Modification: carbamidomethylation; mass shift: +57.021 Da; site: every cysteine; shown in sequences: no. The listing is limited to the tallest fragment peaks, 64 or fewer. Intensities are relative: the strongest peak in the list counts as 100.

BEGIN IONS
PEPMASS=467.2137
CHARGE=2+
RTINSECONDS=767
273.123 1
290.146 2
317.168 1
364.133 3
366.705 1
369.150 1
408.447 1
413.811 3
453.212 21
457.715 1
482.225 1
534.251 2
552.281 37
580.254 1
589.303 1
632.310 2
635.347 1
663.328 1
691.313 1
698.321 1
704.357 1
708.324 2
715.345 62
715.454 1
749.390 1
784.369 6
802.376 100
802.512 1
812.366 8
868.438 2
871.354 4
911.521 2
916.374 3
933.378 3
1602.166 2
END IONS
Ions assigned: 290.146 (y2+ +DR); 453.212 (y3+ +Y); 552.281 (y4+ +V); 715.345 (y5+ +Y); 802.376 (y6+ +S); 273.123 (y2-NH3+); 698.321 (y5-NH3+); 784.369 (y6-H2O+); 364.133 (b3-H2O+)
Interpretation: MSYVYDR, 0.99
Calculated mass: 932.4062 Da
Precursor mass error: +7.1 ppm
Share of listed intensity explained: 83%
Protein: Vesicle-associated membrane protein 7B (AM587_10016607, W2P8L6)
Order not fixed by the main ion series: D6-R7

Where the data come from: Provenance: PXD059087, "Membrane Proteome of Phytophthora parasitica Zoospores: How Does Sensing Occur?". The sample is from Phytophthora nicotianae. The digest was prepared with trypsin. Instrument used: timsTOF Pro.